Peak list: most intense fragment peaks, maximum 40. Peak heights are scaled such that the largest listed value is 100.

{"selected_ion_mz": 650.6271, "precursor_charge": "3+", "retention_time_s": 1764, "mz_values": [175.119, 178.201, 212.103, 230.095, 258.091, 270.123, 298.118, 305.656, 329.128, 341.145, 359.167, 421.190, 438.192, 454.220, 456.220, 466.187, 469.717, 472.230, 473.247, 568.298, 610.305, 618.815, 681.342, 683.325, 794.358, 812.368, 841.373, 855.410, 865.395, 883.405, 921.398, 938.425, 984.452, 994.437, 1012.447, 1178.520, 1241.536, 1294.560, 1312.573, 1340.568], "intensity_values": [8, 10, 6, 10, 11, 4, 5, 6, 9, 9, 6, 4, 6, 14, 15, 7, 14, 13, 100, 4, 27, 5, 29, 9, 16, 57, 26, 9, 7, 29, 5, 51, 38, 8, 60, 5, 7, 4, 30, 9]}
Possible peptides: {"EWRPQDAEPC[+57.0215]AHPNSR": 0.99}
Chemical formula: C81H120N28O27S
Error: -0.2 ppm
Matched intensity: 93%
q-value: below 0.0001
From protein: Phosphoenolpyruvate carboxykinase, cytosolic [GTP] (Pck1, Q9Z2V4)
Observed mass: 1948.859 Da
Explained peaks: 175.12 (y1), 473.25 (y4), 610.31 (y5), 305.66 (y5^2), 681.34 (y6), 841.37 (y7), 421.19 (y7^2), 938.43 (y8), 469.72 (y8^2), 472.23 (b3), 812.37 (b6), 883.41 (b7), 1012.45 (b8), 1340.57 (b11), 359.17 (y3-17), 456.22 (y4-17), 921.40 (y8-17), 298.12 (b2-18), 454.22 (b3-18), 794.36 (b6-18), 865.40 (b7-18), 994.44 (b8-18), 855.41 (a7), 984.45 (a8), 1312.57 (a11), 212.10 (internal PN), 230.10 (internal PC[+57.0215]-28), 258.09 (internal PC[+57.0215]), 329.13 (internal PC[+57.0215]A), 341.15 (internal PQD), 466.19 (internal PC[+57.0215]AH), 568.30 (internal WRPQ)

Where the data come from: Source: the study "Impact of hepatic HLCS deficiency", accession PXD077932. The sample is from Mus musculus. Conditions of this sample: run type: fraction series; material: liver; genotype: Hlcs floxed; time: 24 h fasted; tmt mix: eGFP-injected control and iCre-injected Hlcs liver knockout; fraction: 12. Peptides were produced with trypsin as the protease. Run on Orbitrap Fusion Lumos, fragmented with HCD.